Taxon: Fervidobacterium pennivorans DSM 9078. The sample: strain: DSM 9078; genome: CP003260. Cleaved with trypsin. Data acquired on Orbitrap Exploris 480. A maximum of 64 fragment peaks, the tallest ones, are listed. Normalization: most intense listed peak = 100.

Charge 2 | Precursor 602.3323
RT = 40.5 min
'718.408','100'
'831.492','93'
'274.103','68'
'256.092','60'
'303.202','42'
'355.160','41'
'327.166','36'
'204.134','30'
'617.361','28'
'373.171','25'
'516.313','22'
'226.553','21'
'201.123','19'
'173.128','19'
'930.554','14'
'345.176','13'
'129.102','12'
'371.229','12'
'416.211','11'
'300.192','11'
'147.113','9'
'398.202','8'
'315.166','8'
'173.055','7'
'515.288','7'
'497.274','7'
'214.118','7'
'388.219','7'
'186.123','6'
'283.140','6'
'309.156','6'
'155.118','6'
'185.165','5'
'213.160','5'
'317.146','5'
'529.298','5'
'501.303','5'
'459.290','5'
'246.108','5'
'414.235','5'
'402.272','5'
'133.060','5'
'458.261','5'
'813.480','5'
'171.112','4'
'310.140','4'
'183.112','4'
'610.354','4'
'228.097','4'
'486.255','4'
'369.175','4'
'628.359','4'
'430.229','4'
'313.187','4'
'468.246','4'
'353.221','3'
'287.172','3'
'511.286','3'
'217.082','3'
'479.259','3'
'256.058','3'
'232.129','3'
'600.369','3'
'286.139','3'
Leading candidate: GDTVITTGGVVGK (99%)
PTMs: none | Molecular formula: C51H90N14O19 | Calculated monoisotopic mass: 1202.6507 Da | Explained intensity: 76% | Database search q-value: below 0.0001 | Protein: Protein translocase subunit yajC (Ferpe_1761, H9UE71)
Fragment annotation:
129.102  y1-H2O
147.113  y1
173.055  b2
173.128  int. TV-CO
183.112  int. TV-H2O
185.165  int. VI-CO
186.123  y2-H2O
201.123  int. TV
204.134  y2
213.160  int. VI
214.118  int. GGV
217.082  int. DT
246.108  a3
256.092  b3-H2O
274.103  b3
303.202  y3
313.187  int. GGVV
315.166  int. TGGV
317.146  int. TTGG
345.176  a4
355.160  b4-H2O
373.171  b4
402.272  y4
458.261  a5
459.290  y5
468.246  b5-H2O
486.255  b5
516.313  y6
617.361  y7
718.408  y8
813.480  y9-H2O
831.492  y9
930.554  y10